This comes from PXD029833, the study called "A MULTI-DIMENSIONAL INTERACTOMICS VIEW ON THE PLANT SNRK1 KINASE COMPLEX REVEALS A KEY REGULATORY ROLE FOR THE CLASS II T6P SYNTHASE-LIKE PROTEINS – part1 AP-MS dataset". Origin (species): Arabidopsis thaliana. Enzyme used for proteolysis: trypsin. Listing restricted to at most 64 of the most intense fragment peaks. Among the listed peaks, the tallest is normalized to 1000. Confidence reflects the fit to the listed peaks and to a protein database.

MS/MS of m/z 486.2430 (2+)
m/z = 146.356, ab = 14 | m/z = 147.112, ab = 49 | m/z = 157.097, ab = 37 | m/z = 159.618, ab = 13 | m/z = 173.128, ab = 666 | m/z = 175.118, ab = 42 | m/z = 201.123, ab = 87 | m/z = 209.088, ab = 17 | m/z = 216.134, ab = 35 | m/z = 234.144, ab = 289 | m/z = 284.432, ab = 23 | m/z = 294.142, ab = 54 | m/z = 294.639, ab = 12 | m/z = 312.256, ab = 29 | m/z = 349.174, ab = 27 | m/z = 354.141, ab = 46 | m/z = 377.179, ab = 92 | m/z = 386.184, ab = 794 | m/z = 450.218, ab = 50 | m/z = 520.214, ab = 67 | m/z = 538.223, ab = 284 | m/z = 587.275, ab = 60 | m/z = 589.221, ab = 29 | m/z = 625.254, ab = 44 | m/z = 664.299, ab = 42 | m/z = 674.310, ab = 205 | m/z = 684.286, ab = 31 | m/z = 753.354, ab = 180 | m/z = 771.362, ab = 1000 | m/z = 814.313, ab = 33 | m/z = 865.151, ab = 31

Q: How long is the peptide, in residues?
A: 9 residues.

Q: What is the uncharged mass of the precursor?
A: Take the m/z, subtract 1.00728, multiply what remains by 2, and you get 970.471 Da.

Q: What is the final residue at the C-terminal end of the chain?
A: Lysine [K].

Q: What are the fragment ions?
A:
  147.11 y_1
  173.13 a_2
  201.12 b_2
  216.13 y_2-H2O
  234.14 y_2
  294.14 y_5²⁺
  349.17 y_3
  354.14 int. HTD
  377.18 y_7-H2O²⁺
  386.18 y_7²⁺
  450.22 y_4
  538.22 int. PSHTD
  587.28 y_5
  625.25 int. PSHTDS
  674.31 y_6
  753.35 y_7-H2O
  771.36 y_7

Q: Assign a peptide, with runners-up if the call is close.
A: SLPSHTDSK (prob. 99%)

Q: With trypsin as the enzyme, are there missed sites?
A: The peptide contains none.

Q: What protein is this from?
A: Uncharacterized protein (C24_LOCUS8809, A0A5S9X1G7), residues 94 to 102; it is shared, with other genes numbering 2.

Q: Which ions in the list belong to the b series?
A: b2.